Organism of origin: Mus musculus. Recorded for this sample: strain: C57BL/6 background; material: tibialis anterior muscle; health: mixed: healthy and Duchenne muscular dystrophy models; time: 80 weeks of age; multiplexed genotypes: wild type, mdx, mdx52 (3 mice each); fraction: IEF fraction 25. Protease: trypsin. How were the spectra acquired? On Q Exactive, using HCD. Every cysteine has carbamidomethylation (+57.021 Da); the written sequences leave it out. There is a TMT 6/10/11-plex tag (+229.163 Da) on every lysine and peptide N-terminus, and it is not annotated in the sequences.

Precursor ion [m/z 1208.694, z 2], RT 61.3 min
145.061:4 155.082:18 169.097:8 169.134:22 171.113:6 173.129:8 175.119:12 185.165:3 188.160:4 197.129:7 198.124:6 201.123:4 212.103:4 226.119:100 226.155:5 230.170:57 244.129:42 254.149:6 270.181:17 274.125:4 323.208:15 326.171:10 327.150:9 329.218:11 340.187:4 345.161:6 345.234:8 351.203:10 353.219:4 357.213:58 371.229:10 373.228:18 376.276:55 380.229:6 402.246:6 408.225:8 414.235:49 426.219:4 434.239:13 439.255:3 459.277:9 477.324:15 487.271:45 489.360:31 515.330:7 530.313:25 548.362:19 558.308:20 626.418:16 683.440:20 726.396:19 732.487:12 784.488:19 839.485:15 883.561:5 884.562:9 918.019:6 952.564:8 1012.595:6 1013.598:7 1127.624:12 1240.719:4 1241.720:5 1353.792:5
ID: E[Methyl]NAPAIIFIDEIDAIATK, good, 90%
Mods: methylation on E1
Chemical formula: C105[13C]8H184N22[15N]2O33
Explained intensity: 39%
Bond coverage: 10 of 17
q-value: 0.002
From protein: 26S proteasome regulatory subunit 6B (Psmc4, P54775)
Protein positions: 256-273
Order not shown by the fragments: P4-A5, F8-D13, A14-I15
Fragment ions: intact tag = 230.170; a1 = 345.234; APAI internal = 353.219; AIAT internal = 357.213; b1 = 373.228; y1 = 376.276; a2 = 459.277; y2 = 477.324; b2 = 487.271; a3 = 530.313; y3 = 548.362; b3 = 558.308; b5 = 726.396; y5 = 732.487; b6 = 839.485; b7 = 952.564